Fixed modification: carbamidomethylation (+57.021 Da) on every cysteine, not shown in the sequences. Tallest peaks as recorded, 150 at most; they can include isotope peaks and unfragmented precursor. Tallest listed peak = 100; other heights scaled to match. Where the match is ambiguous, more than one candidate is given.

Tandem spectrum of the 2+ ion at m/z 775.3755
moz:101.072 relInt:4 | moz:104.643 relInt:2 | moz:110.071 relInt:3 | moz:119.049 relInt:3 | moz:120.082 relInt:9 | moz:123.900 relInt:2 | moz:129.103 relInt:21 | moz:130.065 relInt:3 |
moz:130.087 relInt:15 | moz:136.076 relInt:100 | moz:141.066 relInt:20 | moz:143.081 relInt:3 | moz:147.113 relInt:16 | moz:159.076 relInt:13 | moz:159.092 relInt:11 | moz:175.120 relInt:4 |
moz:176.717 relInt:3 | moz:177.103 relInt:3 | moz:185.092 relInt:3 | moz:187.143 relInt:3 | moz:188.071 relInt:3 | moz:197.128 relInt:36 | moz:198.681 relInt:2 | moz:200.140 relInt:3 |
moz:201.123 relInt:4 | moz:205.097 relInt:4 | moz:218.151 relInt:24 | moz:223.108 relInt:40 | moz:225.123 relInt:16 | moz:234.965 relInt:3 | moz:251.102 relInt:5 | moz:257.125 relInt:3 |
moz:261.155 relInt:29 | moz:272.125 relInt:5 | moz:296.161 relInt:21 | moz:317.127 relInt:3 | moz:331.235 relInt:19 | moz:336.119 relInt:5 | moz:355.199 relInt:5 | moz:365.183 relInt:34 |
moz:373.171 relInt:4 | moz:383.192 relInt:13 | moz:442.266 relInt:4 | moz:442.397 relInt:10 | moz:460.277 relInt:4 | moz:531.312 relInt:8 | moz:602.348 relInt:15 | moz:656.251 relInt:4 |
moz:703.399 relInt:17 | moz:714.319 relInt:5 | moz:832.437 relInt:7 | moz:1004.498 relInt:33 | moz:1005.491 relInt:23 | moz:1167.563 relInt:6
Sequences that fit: {"(pyro)-QIASYGDETAAELAK": 0.99}
PTMs: cyclisation to pyroglutamate on the N-terminus; Elemental formula: C67H104N16O26; Mass error: +3.7 ppm; Explained intensity: 79%; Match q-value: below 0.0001; Precursor neutral mass: 1548.736 Da; Order not shown by the fragments: Q1-I2, G6-D7
Fragment assignments:
- immonium Y, 136.076
- int(SY-CO), 223.108
- a2, 197.128
- b4-H2O, 365.183
- y10, 1004.498
- y2, 218.151
- y1-H2O, 129.103
- b3, 296.161
- int(AS-H2O), 141.066
- y3, 331.235
- y7, 703.399
- b2, 225.123
- y1, 147.113
- y1-NH3, 130.087
- y6, 602.348
- int(AS), 159.076
- b4, 383.192
- y5, 531.312
- y8, 832.437
- y11, 1167.563
- int(YGD), 336.119
- a4, 355.199
- int(AAE), 272.125
- int(SY), 251.102
- y4-H2O, 442.266
- int(ETAA), 373.171
- y2-NH3, 201.123
- immonium Q, 101.072
- y4, 460.277
- y2-H2O, 200.140
- int(AA), 143.081

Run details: Sample details: material: cell pellet. Protein cleavage by trypsin. Measured on Q Exactive.